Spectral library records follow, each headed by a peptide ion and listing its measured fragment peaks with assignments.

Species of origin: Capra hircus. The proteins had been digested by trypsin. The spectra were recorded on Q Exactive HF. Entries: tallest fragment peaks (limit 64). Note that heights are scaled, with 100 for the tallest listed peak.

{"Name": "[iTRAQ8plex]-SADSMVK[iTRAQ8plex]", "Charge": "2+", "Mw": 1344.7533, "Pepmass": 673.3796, "data": [[139.087, 26], [141.093, 28], [143.109, 11], [145.100, 32], [147.110, 48], [149.117, 15], [157.098, 10], [159.105, 24], [163.112, 18], [172.055, 11], [172.144, 15], [175.118, 16], [188.108, 9], [201.183, 100], [203.184, 75], [205.191, 43], [219.193, 43], [221.195, 36], [223.202, 27], [227.420, 18], [233.131, 12], [248.148, 10], [301.159, 11], [303.191, 13], [305.208, 20, "cleaved tag"], [318.200, 15], [329.155, 25], [336.212, 43], [343.125, 10], [374.231, 38], [392.243, 39, "b1"], [435.280, 13, "a2"], [445.266, 14, "b2-18"], [451.314, 58, "y1"], [463.278, 21, "b2"], [550.385, 27, "y2"], [578.304, 66, "b3"], [647.329, 27, "b4-18"], [665.332, 56, "b4"], [768.387, 29], [778.372, 18, "b5-18"], [796.378, 38, "b5"], [883.471, 13, "y5"], [895.450, 29, "b6"], [1023.541, 19], [1041.552, 58], [1127.602, 13]]}
Match probability: 0.99

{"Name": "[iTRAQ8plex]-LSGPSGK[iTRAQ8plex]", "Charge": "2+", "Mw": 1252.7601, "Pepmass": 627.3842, "data": [[110.071, 14], [139.086, 18], [141.091, 29], [141.104, 15], [143.108, 21], [145.100, 47], [147.109, 53], [149.116, 17], [157.097, 13], [159.104, 16], [163.111, 22], [165.118, 12], [188.112, 6], [201.182, 100], [203.184, 62], [205.190, 28], [219.193, 48], [221.194, 39], [223.202, 13], [224.104, 9], [304.226, 26], [305.208, 51], [323.220, 10], [374.229, 5], [376.287, 5], [377.188, 5], [388.219, 5], [390.298, 22, "a1"], [392.241, 9], [404.280, 27], [418.293, 93, "b1"], [445.247, 6], [446.267, 7], [451.314, 20, "y1"], [463.281, 6], [464.282, 9], [474.238, 6], [477.331, 7, "a2"], [487.316, 21, "b2-18"], [505.323, 26, "b2"], [508.337, 29, "y2"], [531.263, 8], [532.273, 12], [544.334, 9, "b3-18"], [562.349, 25, "b3"], [595.370, 12, "y3"], [599.349, 12], [600.282, 11], [618.286, 6], [692.422, 27, "y4"], [746.437, 6, "b5"], [749.443, 32, "y5"], [803.449, 7, "b6"], [820.486, 5], [821.469, 8], [836.476, 55, "y6"], [931.559, 14], [949.559, 87], [1035.573, 12], [1089.646, 12], [1093.651, 14], [1107.651, 7], [1111.655, 16], [1113.672, 6]]}
Match probability: 0.99

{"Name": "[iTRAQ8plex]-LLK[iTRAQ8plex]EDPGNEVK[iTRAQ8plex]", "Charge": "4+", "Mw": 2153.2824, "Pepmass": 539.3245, "data": [[102.055, 24, "E immonium"], [110.071, 26], [127.087, 7], [129.103, 10], [136.076, 11], [139.086, 17], [141.092, 16], [141.104, 6], [143.108, 10], [145.101, 18], [147.109, 31], [149.117, 18], [150.080, 6], [153.108, 26], [155.082, 10], [157.098, 7], [159.105, 11], [163.097, 14], [163.112, 8], [165.118, 7], [175.119, 10], [176.115, 10], [183.113, 6], [189.090, 9], [201.183, 53], [203.183, 38], [205.190, 28], [219.193, 43], [221.194, 27], [223.200, 21], [226.083, 6], [227.432, 5], [238.083, 6], [269.124, 16, "int PGN"], [304.223, 5], [305.209, 32, "cleaved tag"], [323.220, 10], [381.143, 5], [390.299, 4, "a1"], [398.163, 11, "int PGNE"], [404.280, 12], [418.293, 48, "b1"], [420.766, 8], [450.311, 6], [451.314, 100, "y1"], [452.214, 8], [461.301, 5], [468.346, 5], [482.339, 14, "b3^2"], [531.375, 12, "b2"], [532.864, 5], [546.864, 10, "b4^2"], [550.387, 20, "y2"], [574.361, 5], [595.372, 5, "b5-18^2"], [603.875, 8], [604.376, 71, "b5^2"], [666.322, 5], [677.374, 7, "int K[iTRAQ8plex]ED"], [681.412, 6, "b7^2"], [738.432, 8, "b8^2"], [790.457, 10, "int LK[iTRAQ8plex]ED"], [903.540, 18], [964.496, 9]]}
Match probability: 0.99

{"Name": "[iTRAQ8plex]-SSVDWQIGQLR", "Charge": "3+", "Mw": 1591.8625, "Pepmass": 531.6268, "data": [[101.071, 18, "Q immonium"], [102.055, 5], [110.072, 18], [130.065, 23], [132.081, 5], [136.076, 7], [139.088, 10], [141.093, 12], [141.104, 5], [143.108, 5], [145.101, 15], [147.109, 20], [149.117, 9], [153.107, 12], [158.094, 8, "y1-17"], [159.091, 81, "W immonium"], [163.112, 7], [170.060, 6], [171.110, 6], [171.168, 4], [175.119, 31, "y1"], [186.088, 14], [187.087, 10], [197.128, 5], [201.182, 15], [203.184, 10], [205.190, 5], [219.193, 12], [221.195, 6], [227.428, 8], [271.177, 10, "y2-17"], [274.119, 9], [288.205, 7, "y2"], [299.173, 8, "int QIG"], [304.222, 6], [305.207, 21], [362.229, 5], [374.229, 7], [390.299, 11], [392.241, 13, "b1"], [418.293, 100], [419.250, 5], [451.314, 6], [456.254, 7, "y4-17"], [461.266, 12, "b2-18"], [473.284, 38, "y4"], [479.272, 13, "b2"], [490.294, 11], [503.385, 6], [550.332, 5], [561.324, 11], [567.305, 6], [578.352, 6, "b3"], [586.368, 31, "y5"], [675.358, 5, "b4-18"], [689.378, 22], [693.367, 46, "b4"], [697.405, 15, "y6-17"], [714.425, 13, "y6"], [758.446, 5], [808.456, 5], [836.443, 5], [900.513, 5, "y7"], [916.544, 4]]}
Match probability: 0.99

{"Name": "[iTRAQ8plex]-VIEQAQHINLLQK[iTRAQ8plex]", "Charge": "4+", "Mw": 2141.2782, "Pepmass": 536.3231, "data": [[101.071, 30, "Q immonium"], [102.055, 14, "E immonium"], [110.071, 100, "H immonium"], [129.066, 5], [129.103, 5], [130.087, 5], [136.076, 9], [139.087, 8], [141.094, 10], [141.105, 5], [145.100, 10], [147.109, 17], [149.117, 7], [153.109, 17], [159.092, 10], [159.106, 5], [163.111, 8], [170.995, 5], [175.120, 8], [201.183, 27], [203.185, 16], [205.191, 10], [219.193, 20], [221.195, 18], [223.157, 5], [223.202, 10], [227.424, 13], [228.135, 5, "int IN"], [238.081, 5], [258.146, 5], [281.186, 10], [298.158, 5], [305.209, 17, "cleaved tag"], [323.218, 12], [323.706, 5], [344.165, 5], [347.185, 5], [365.192, 8, "int HIN"], [376.284, 6, "a1"], [388.239, 4], [404.277, 57, "b1"], [423.260, 6], [451.316, 42, "y1"], [517.359, 17, "b2"], [533.309, 10], [541.815, 18], [547.305, 6, "b7-17^2"], [555.813, 47, "b7^2"], [561.361, 9, "y2-18"], [562.347, 33, "y2-17"], [579.376, 22, "y2"], [598.353, 6], [612.354, 9, "b8^2"], [612.854, 11, "b8^2 iso1"], [646.405, 13, "b3"], [646.867, 7], [655.387, 7], [669.380, 33, "b9^2"], [669.874, 27], [686.418, 6], [709.426, 6], [774.462, 15, "b4"], [845.501, 10, "b5"], [973.557, 39, "b6"]]}
Match probability: 0.99

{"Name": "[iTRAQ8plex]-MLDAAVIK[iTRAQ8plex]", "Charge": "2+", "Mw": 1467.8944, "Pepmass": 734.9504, "data": [[104.053, 6, "M immonium"], [110.071, 10], [129.102, 5], [136.076, 5], [139.087, 19], [141.092, 27], [141.104, 6], [143.107, 13], [145.100, 30], [147.109, 42], [149.116, 17], [157.098, 9], [159.104, 17], [163.111, 13], [165.118, 6], [188.110, 4], [190.152, 4], [201.182, 72], [203.183, 66], [205.190, 34], [215.120, 4], [219.193, 37], [221.194, 36], [223.201, 21], [227.424, 8], [229.119, 4, "int LD"], [233.132, 4], [242.151, 5, "int AAV"], [258.108, 9, "int DAA"], [300.156, 7, "int LDA"], [304.225, 8], [305.208, 34, "cleaved tag"], [346.216, 4], [357.177, 7, "int DAAV"], [360.158, 4], [371.188, 8, "int LDAA"], [408.253, 21, "a1"], [418.293, 7], [435.251, 5], [436.249, 99, "b1"], [451.313, 72, "y1"], [502.232, 5], [515.210, 5], [521.339, 8, "a2"], [549.332, 23, "b2"], [564.397, 31, "y2"], [566.357, 4], [588.258, 4], [663.470, 13, "y3"], [664.359, 94, "b3"], [707.402, 8], [778.443, 15, "a5"], [788.423, 4, "b5-18"], [805.567, 9], [806.433, 100, "b5"], [877.506, 8, "a6"], [905.502, 56, "b6"], [920.567, 7, "y6"], [1018.585, 14, "b7"], [1033.652, 8, "y7"], [1164.692, 30], [1304.778, 5], [1308.790, 6], [1322.785, 4]]}
Match probability: 0.98